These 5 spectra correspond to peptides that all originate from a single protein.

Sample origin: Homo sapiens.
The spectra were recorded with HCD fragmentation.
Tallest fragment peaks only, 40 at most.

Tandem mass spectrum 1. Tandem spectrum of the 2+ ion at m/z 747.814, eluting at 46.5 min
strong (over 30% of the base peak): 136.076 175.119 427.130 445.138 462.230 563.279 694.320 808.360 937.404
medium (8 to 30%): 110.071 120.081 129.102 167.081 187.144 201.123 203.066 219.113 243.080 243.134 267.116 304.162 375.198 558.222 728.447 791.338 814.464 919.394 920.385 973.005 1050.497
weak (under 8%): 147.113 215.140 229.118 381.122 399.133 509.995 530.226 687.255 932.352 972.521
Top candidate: (pyro)-QMSDLENMTSAER, 99%
Ion assignments: 175.119 is y1, 201.123 is int DL-CO, 203.066 is int SD, 215.140 is int LE-CO, 229.118 is int DL, 243.080 is b2, 243.134 is int LE, 304.162 is y2, 375.198 is y3, 427.130 is b4-H2O, 445.138 is b4, 462.230 is y4, 530.226 is a5, 558.222 is b5, 563.279 is y5, 694.320 is y6, 791.338 is y7-NH3, 808.360 is y7, 919.394 is y8-H2O, 920.385 is y8-NH3, 932.352 is b8, 937.404 is y8, 1050.497 is y9

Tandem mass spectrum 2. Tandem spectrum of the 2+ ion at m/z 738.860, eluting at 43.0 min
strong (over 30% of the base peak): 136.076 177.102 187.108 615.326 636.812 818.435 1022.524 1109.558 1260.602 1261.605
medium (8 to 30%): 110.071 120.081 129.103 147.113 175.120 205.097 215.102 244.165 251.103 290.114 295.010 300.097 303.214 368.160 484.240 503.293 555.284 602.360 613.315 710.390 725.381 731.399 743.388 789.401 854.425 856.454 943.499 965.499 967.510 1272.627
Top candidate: GFYSGFSEVAEKR, 99%
Ion assignments: 120.081 is immonium F, 136.076 is immonium Y, 175.120 is y1, 177.102 is a2, 205.097 is b2, 251.103 is int YS, 303.214 is y2, 368.160 is b3, 503.293 is y4, 555.284 is y10^2+, 602.360 is y5, 636.812 is y11^2+, 731.399 is y6, 818.435 is y7, 965.499 is y8, 1022.524 is y9, 1109.558 is y10, 1272.627 is y11

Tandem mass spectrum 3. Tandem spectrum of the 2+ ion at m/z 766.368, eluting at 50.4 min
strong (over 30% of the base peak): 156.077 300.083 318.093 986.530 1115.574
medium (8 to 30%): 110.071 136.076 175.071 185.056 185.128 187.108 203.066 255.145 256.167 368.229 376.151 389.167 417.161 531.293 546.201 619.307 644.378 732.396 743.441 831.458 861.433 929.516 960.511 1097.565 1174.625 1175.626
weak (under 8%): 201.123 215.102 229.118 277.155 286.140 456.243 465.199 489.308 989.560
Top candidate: DSDVEGGEVLYLVH, 99%
Ion assignments: 110.071 is immonium H, 136.076 is immonium Y, 156.077 is y1, 175.071 is a2, 185.056 is b2-H2O, 187.108 is int DV-CO, 201.123 is int VE-CO, 203.066 is b2, 215.102 is int DV, 229.118 is int VE, 255.145 is y2, 277.155 is int LY, 286.140 is int VEG, 300.083 is b3-H2O, 318.093 is b3, 368.229 is y3, 389.167 is a4, 417.161 is b4, 489.308 is int VLYL, 531.293 is y4, 546.201 is b5, 644.378 is y5, 743.441 is y6, 929.516 is y8, 986.530 is y9, 1097.565 is y10-H2O, 1115.574 is y10

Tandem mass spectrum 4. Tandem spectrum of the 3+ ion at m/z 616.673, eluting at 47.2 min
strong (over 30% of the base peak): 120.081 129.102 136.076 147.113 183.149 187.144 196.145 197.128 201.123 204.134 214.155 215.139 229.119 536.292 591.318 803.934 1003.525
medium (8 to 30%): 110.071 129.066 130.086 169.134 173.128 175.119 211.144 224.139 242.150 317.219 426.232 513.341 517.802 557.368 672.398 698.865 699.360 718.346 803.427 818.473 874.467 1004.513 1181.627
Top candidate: QLPLTNPEHFGTPVIGK, 99%
Ion assignments: 110.071 is immonium H, 120.081 is immonium F, 129.102 is y1-H2O, 130.086 is y1-NH3, 147.113 is y1, 204.134 is y2, 214.155 is a2, 224.139 is b2-H2O, 242.150 is b2, 317.219 is y3, 426.232 is int PLTN, 513.341 is y5, 536.292 is y15^3+, 591.318 is y11^2+, 698.865 is y13^2+, 803.934 is y15^2+, 818.473 is y8, 1181.627 is y11

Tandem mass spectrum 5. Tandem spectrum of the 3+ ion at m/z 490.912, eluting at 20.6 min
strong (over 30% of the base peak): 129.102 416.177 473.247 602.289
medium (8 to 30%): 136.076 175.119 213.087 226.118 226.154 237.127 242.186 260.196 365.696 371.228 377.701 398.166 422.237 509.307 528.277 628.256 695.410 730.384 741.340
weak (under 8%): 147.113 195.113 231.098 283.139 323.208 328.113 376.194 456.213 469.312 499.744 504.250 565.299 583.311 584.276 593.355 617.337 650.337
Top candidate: GDKDPDLKEPSNR, 99%
Ion assignments: 175.119 is y1, 213.087 is int DP, 237.127 is y4^2+, 242.186 is int LK, 283.139 is b3-H2O, 328.113 is int DPD, 365.696 is y6^2+, 371.228 is int LKE, 376.194 is y3, 398.166 is b4-H2O, 416.177 is b4, 422.237 is y7^2+, 473.247 is y4, 499.744 is b9^2+, 528.277 is y9^2+, 583.311 is int PDLKE, 584.276 is y5-H2O, 602.289 is y5, 628.256 is b6, 730.384 is y6, 741.340 is b7

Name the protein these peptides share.
AT-rich interactive domain-containing protein 4B (ARID4B, Q4LE39).

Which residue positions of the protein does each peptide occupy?
QLPLTNPEHFGTPVIGK (122-138), DSDVEGGEVLYLVH (594-607), GFYSGFSEVAEKR (893-905), GDKDPDLKEPSNR (1198-1210), QMSDLENMTSAER (1220-1232).

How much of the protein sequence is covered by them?
5% of the protein: 70 of 1312 residues.